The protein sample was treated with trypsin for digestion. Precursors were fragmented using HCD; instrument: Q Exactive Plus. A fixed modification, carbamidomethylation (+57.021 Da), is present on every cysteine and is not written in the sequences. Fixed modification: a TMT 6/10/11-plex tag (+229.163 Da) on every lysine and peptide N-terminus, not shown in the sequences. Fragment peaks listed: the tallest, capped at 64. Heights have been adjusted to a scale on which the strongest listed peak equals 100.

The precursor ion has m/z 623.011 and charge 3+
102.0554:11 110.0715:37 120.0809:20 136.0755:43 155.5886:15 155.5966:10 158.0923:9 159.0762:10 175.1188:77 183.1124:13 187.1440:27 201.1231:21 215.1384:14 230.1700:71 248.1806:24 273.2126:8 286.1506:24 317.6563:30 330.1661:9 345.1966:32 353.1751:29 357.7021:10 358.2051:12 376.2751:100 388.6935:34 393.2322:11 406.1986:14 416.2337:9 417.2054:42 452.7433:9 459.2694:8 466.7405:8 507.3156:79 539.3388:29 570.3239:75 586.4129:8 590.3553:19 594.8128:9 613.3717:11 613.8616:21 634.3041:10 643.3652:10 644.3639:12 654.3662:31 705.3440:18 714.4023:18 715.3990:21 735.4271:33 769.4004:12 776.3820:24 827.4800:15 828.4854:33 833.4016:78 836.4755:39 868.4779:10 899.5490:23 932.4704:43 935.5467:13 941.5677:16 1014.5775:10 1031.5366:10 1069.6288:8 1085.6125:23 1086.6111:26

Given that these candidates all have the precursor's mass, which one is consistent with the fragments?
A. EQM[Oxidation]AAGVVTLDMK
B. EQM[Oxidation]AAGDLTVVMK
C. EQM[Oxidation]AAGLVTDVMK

A, namely EQM[Oxidation]AAGVVTLDMK. Count the b and y ions that match: 11 for A, 6 for B and 6 for C.

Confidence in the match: almost certain
Annotation:
102.0554 → immonium E
230.1700 → whole tag
330.1661 → internal-TLD
376.2751 → y1
507.3156 → y2
634.3041 → b3
705.3440 → b4
735.4271 → y4
769.4004 → b6-CH4SO
776.3820 → b5
833.4016 → b6
836.4755 → y5
868.4779 → b7-CH4SO
932.4704 → b7
935.5467 → y6
1031.5366 → b8